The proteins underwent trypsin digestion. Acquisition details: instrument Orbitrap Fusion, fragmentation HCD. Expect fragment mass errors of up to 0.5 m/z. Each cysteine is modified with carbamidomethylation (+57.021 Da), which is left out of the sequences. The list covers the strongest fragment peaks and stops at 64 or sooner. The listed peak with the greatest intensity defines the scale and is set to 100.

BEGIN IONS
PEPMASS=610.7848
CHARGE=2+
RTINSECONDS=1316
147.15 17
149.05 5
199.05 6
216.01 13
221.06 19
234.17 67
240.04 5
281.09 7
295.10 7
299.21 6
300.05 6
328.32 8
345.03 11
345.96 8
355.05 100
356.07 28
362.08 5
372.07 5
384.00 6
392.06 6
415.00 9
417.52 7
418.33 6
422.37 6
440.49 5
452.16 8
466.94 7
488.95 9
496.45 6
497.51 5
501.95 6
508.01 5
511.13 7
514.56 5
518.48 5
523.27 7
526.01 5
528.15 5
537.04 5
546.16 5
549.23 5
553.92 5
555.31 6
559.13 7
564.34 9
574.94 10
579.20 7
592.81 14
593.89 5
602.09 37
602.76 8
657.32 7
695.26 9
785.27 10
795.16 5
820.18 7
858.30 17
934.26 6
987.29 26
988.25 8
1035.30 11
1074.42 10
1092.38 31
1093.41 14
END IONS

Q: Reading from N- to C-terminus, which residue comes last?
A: K, lysine.

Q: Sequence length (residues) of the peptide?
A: Residue count: 10.

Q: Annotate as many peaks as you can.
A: 147.15 (y1) | 216.01 (y2-H2O) | 234.17 (y2) | 345.03 (y3-H2O) | 384.00 (b4-NH3) | 526.01 (y4) | 546.16 (b5-H2O) | 564.34 (b5) | 602.09 (prec-H2O^2) | 602.76 (prec-NH3^2) | 657.32 (y5) | 695.26 (b6) | 820.18 (y6) | 858.30 (b7) | 934.26 (y7) | 987.29 (b8) | 988.25 (b8+i) | 1035.30 (y8) | 1074.42 (b9) | 1092.38 (y9) | 1093.41 (y9+i)

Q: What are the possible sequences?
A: KGTNYMYESK 0.99

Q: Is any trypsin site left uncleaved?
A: 1; cleavage was missed after K1.

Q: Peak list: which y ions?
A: y1, y2, y4, y5, y6, y7, y8 and y9.

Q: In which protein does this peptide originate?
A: Copper amine oxidase domain protein (HMPREF0389_01225, D6GSY8), residues 547 to 556.